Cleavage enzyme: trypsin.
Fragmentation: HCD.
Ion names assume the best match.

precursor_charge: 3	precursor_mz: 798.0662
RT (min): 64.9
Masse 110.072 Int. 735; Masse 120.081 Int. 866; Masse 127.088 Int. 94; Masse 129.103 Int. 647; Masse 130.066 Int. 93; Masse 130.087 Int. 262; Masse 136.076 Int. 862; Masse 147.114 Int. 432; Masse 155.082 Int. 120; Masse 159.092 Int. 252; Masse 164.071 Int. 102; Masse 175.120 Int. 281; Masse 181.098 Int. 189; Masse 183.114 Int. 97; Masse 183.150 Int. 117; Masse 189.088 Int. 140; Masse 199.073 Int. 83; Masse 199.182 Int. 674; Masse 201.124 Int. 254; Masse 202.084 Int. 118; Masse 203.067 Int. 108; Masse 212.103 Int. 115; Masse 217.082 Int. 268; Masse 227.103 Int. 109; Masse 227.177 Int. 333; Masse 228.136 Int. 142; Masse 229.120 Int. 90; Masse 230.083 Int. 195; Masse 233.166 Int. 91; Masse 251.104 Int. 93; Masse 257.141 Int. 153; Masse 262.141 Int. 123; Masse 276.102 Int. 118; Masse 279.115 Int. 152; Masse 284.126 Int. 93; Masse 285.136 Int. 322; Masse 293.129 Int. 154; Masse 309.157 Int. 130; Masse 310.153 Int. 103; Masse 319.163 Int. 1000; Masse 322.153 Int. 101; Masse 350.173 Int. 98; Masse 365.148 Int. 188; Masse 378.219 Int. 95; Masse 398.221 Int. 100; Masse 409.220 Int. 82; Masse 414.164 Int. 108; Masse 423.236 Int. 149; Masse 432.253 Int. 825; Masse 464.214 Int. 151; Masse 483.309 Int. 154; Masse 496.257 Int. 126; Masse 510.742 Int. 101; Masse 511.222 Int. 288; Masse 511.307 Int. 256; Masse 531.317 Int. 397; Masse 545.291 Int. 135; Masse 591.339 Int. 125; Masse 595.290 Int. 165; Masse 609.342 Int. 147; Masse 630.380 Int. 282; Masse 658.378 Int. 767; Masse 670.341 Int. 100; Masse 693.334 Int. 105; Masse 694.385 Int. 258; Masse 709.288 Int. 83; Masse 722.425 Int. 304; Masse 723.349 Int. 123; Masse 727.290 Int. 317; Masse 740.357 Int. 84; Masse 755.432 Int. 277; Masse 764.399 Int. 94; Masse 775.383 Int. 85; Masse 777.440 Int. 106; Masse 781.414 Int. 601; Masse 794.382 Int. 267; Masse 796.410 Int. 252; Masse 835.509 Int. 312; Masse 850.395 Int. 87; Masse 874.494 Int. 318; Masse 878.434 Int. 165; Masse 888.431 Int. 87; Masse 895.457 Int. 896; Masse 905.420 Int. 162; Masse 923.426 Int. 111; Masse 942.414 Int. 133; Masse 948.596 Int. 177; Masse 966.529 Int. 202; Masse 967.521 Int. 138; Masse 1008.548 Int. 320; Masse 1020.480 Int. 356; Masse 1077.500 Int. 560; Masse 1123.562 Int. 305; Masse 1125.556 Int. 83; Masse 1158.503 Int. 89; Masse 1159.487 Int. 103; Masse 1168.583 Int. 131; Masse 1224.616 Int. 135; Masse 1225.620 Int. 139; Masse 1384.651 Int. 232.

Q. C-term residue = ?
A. K (lysine).

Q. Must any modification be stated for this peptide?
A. None.

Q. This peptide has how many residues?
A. 21 residues long.

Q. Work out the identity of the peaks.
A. 147.114 (y_1), 262.141 (y_2), 319.163 (y_3), 432.253 (y_4), 531.317 (y_5), 694.385 (y_6), 781.414 (y_7), 895.457 (y_8), 1008.548 (y_9), 1123.562 (y_10), 1224.616 (y_11), 227.177 (b_2), 511.307 (b_4), 658.378 (b_5), 755.432 (b_6), 378.219 (b_6++), 966.529 (b_8), 1168.583 (b_10), 1384.651 (b_12), 129.103 (y_1-H2O), 130.087 (y_1-NH3), 764.399 (y_7-NH3), 878.434 (y_8-NH3), 496.257 (y_9-NH3++), 199.182 (a_2), 483.309 (a_4), 630.380 (a_5), 189.088 (int(DT-CO)), 199.073 (int(DT-H2O)), 201.124 (int(DL-CO)), 202.084 (int(NS)), 203.067 (int(SD)), 212.103 (int(PN)), 217.082 (int(DT)), 228.136 (int(LN)), 229.120 (int(DL)), 251.104 (int(SY)), 257.141 (int(FH-CO)), 285.136 (int(FH)), 309.157 (int(PPN)), 350.173 (int(SYV)), 365.148 (int(NSY)), 398.221 (int(LFH)), 414.164 (int(PNSD)), 464.214 (int(NSYV)), 511.222 (int(PPNSD)), 545.291 (int(LFHF)), 110.072 (immonium H), 120.081 (immonium F), 136.076 (immonium Y), 1225.620 (y_11 isotope)

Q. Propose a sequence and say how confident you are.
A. {"LLFHFPPNSDTDLNSYVIGDK": "99%"}

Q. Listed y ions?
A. y1, y2, y3, y4, y5, y6, y7, y8, y9, y10 and y11.